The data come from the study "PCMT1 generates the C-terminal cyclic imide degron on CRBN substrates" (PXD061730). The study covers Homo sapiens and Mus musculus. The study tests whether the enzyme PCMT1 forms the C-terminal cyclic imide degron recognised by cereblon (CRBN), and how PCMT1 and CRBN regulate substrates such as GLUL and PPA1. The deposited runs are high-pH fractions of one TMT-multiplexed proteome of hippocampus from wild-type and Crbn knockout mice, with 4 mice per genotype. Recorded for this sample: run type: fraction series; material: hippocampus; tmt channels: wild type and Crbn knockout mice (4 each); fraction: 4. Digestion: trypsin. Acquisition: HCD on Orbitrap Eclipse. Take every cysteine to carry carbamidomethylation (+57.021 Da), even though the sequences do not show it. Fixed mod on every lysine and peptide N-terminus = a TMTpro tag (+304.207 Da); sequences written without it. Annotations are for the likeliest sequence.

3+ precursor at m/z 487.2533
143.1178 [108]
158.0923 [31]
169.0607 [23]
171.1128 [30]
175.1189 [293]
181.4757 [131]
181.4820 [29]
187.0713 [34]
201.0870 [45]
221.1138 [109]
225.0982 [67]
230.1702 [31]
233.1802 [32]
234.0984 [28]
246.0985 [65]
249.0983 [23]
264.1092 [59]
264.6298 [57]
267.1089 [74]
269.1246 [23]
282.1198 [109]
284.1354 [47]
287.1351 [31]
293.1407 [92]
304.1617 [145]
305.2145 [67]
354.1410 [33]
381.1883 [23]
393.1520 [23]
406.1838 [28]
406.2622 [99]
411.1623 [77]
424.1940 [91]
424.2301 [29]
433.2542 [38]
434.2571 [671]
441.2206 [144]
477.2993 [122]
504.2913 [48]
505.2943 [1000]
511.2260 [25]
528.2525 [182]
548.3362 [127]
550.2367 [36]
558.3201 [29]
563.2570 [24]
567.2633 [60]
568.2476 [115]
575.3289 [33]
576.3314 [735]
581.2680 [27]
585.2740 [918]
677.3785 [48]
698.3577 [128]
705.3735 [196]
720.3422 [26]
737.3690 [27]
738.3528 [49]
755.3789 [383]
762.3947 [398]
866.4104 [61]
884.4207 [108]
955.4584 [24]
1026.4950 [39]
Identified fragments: int. GL-CO at 143.12 | y1-NH3 at 158.09 | int. EG-H2O at 169.06 | int. GL at 171.11 | y1 at 175.12 | int. EG at 187.07 | int. AE at 201.09 | y3²⁺ at 221.11 | int. SH at 225.10 | int. HE-H2O at 249.10 | int. GSH-H2O at 264.11 | y4²⁺ at 264.63 | int. HE at 267.11 | int. GSH at 282.12 | y5-H2O²⁺ at 284.14 | y2-NH3 at 287.14 | y5²⁺ at 293.14 | y2 at 304.16 | cleaved tag at 305.21 | int. SHE at 354.14 | a1 at 406.26 | int. GSHE at 411.16 | y3-NH3 at 424.19 | b1 at 434.26 | y3 at 441.22 | a2 at 477.30 | b2 at 505.29 | y4-NH3 at 511.23 | y4 at 528.25 | a3 at 548.34 | b3-H2O at 558.32 | y5-H2O at 567.26 | y5-NH3 at 568.25 | b3 at 576.33 | y5 at 585.27 | a4 at 677.38 | y6 at 698.36 | b4 at 705.37 | y7-H2O at 737.37 | y7-NH3 at 738.35 | y7 at 755.38 | b5 at 762.39 | y8-H2O at 866.41 | y8 at 884.42 | y9 at 955.46 | y10 at 1026.50
First choice: EAAEGLGSHER (confident, 99%)
Modifications: only the fixed ones
Calculated mass: 1458.7388 Da
Error: -0.5 ppm
Explained intensity: 92%
Backbone bonds with an ion: 10 of 10
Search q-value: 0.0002
From protein: Calpain-2 catalytic subunit (Capn2, O08529)
Organism: Mus musculus
Observed mass: 1458.738 Da
Stretches of unproven order: none